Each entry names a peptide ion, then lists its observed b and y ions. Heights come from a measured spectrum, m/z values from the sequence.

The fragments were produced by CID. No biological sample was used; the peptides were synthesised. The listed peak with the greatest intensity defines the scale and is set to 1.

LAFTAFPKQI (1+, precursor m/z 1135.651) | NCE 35
388.255	0.040 y3
485.308	1.000 y4
504.282	0.080 b5
632.377	0.330 y5
651.350	0.150 b6
703.414	0.100 y6
748.403	0.020 b7
804.461	0.070 y7
876.498	0.080 b8
951.530	0.240 y8
1004.556	0.980 b9
1022.567	0.130 y9

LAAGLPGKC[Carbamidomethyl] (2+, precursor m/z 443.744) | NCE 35
179.048	0.030 y1
185.128	0.160 b2
256.166	0.050 b3
313.187	0.100 b4
351.684	0.040 y7^2
364.165	0.020 y3
387.202	0.010 y8^2
426.271	0.680 b5
461.218	1.000 y4
523.324	0.020 b6
574.302	0.070 y5
631.323	0.140 y6
702.360	0.380 y7
708.440	0.050 b8
773.397	0.030 y8

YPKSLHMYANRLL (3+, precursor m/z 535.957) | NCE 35
201.147	0.030 y3^2
245.186	0.020 y2
261.123	0.091 b2
293.687	0.020 y5^2
295.171	0.071 b5^2
363.700	0.515 b6^2
375.219	0.061 y6^2
389.218	0.051 b3
401.287	0.071 y3
429.221	0.788 b7^2
440.739	0.273 y7^2
476.250	0.081 b4
509.269	0.192 y8^2
510.752	0.525 b8^2
515.330	0.283 y4
546.271	0.091 b9^2
565.811	0.030 y9^2
586.367	0.646 y5
589.334	0.030 b5
603.292	0.030 b10^2
609.327	0.323 y10^2
673.374	1.000 y11^2
681.343	0.071 b11^2
721.900	0.950 y12^2
726.393	0.455 b6
737.885	0.061 b12^2
749.430	0.919 y6
857.434	0.051 b7
880.471	0.374 y7

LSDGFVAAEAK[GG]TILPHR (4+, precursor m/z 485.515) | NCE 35
156.593	0.010 y2^2
175.119	0.030 y1
201.123	0.130 b2
205.119	0.090 y3^2
261.661	0.070 y4^2
312.178	0.030 y2
316.150	0.020 b3
318.203	0.020 y5^2
326.866	0.020 y7^3
350.545	0.040 y8^3
368.727	0.040 y6^2
373.172	0.030 b4
393.560	0.060 y9^3
409.231	0.860 y3
417.239	0.220 y10^3
440.918	0.310 y11^3
473.940	0.100 y12^3
489.796	0.050 y7^2
520.240	0.130 b5
522.315	0.180 y4
522.963	0.100 y13^3
525.314	0.290 y8^2
541.970	0.170 y14^3
580.313	1.000 y15^3
588.981	0.020 b16^3
589.836	0.400 y9^2
602.304	0.040 b11^2
609.323	0.670 y16^3
619.309	0.170 b6
625.354	0.420 y10^2
635.399	0.060 y5
652.828	0.060 b12^2
660.873	0.550 y11^2
690.346	0.150 b7
709.370	0.080 b13^2
710.407	0.300 y12^2
736.446	0.030 y6
761.383	0.070 b8
783.941	0.040 y13^2
812.452	0.090 y14^2
890.425	0.050 b9
913.481	0.010 y16^2

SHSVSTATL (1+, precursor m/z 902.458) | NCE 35
312.130	0.030 b3
411.199	0.160 b4
492.266	0.020 y5
498.231	0.150 b5
591.335	0.040 y6
599.278	0.220 b6
670.315	0.910 b7
678.367	0.060 y7
771.363	1.000 b8
815.426	0.020 y8

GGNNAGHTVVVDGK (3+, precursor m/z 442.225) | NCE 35
204.134	0.237 y2
209.618	0.017 y4^2
229.093	0.068 b3
259.153	0.136 y5^2
308.687	0.017 y6^2
319.161	0.051 y3
343.136	0.102 b4
404.688	0.831 b9^2
414.173	0.186 b5
418.230	0.237 y4
427.740	0.102 y8^2
454.223	0.119 b10^2
456.251	1.000 y9^2
471.195	0.085 b6
491.769	0.559 y10^2
503.757	0.068 b11^2
517.298	0.831 y5
548.791	0.424 y11^2
561.270	0.220 b12^2
589.781	0.034 b13^2
605.812	0.441 y12^2
608.254	0.051 b7
616.366	0.034 y6
717.414	0.034 y7
808.370	0.068 b9

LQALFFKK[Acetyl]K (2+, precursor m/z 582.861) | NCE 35
242.150	0.310 b2
313.187	0.320 b3
317.218	0.120 y2
370.229	0.050 y5^2
426.271	0.080 b4
426.771	0.030 y6^2
445.313	0.100 y3
462.289	0.230 y7^2
509.808	0.040 b8^2
526.319	0.190 y8^2
573.340	0.940 b5
592.382	0.200 y4
720.408	0.030 b6
739.450	0.600 y5
848.503	0.040 b7
852.534	0.350 y6
923.571	1.000 y7
1018.608	0.200 b8
1051.630	0.010 y8

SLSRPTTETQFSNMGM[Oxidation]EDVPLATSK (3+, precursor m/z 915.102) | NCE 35
335.193	0.090 y3
358.221	0.010 y7^2
406.230	0.060 y4
444.257	0.060 b4
519.314	0.030 y5
541.309	0.030 b5
551.280	0.020 b10^2
553.774	0.030 y10^2
582.284	0.010 y11^2
616.366	1.000 y6
624.815	0.060 b11^2
642.357	0.030 b6
647.805	0.030 y12^2
668.331	0.040 b12^2
704.826	0.030 y13^2
715.435	0.110 y7
725.352	0.070 b13^2
743.405	0.030 b7
748.342	0.040 y14^2
790.872	0.200 b14^2
819.383	0.070 b15^2
821.876	0.100 y15^2
830.462	0.370 y8
872.447	0.110 b8
885.906	0.060 y16^2
892.901	0.140 b16^2
936.429	0.030 y17^2
957.422	0.100 b17^2
959.504	0.180 y9
973.495	0.030 b9
1000.951	0.030 y18^2
1014.935	0.160 b18^2
1051.474	0.060 y19^2
1064.470	0.820 b19^2
1101.553	0.100 b10
1106.540	0.040 y10
1150.525	0.020 y21^2
1163.561	0.210 y11
1169.538	0.150 b21^2
1205.057	0.080 b22^2
1248.622	0.070 b11
1255.581	0.190 b23^2
1272.091	0.020 y23^2
1294.602	0.060 y12
1299.097	0.010 b24^2
1335.654	0.060 b12
1408.645	0.030 y13
1449.697	0.030 b13
1495.677	0.060 y14
1642.745	0.010 y15